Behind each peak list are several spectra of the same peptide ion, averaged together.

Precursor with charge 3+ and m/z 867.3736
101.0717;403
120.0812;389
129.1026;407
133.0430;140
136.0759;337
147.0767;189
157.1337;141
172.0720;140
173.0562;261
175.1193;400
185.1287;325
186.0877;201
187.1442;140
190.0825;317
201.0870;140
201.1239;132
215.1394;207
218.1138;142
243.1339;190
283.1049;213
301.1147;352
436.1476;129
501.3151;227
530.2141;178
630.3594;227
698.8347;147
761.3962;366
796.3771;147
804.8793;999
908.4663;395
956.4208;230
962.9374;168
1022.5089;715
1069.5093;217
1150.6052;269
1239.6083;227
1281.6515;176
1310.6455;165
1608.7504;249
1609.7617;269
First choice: DGQC[Carbamidomethyl]TLN[Deamidated]SDPDDMKNFMENVLR 99%
Mods: carbamidomethylation on C4 and deamidation on N7; Chemical formula: C105H166N30O41S3; Theoretical neutral mass: 2599.0989 Da; Protein: Putative lipoprotein AcfD homolog (yghJ, P0CK95); Location: 588-609
Fragment assignments: 175.1193 (y1), 501.3151 (y4), 630.3594 (y5), 761.3962 (y6), 908.4663 (y7), 1022.5089 (y8), 1150.6052 (y9), 1281.6515 (y10), 698.8347 (y11++), 1608.7504 (y13), 804.8793 (y13++), 173.0562 (b2), 301.1147 (b3), 283.1049 (b3-H2O), 186.0877 (int. GQ), 187.1442 (int. TL-CO), 215.1394 (int. TL), 101.0717 (imm(Q)), 120.0812 (imm(F)), 133.0430 (imm(C(cam))), 1609.7617 (y13 isotope)

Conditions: Sample: Escherichia coli. Acquired with HCD fragmentation.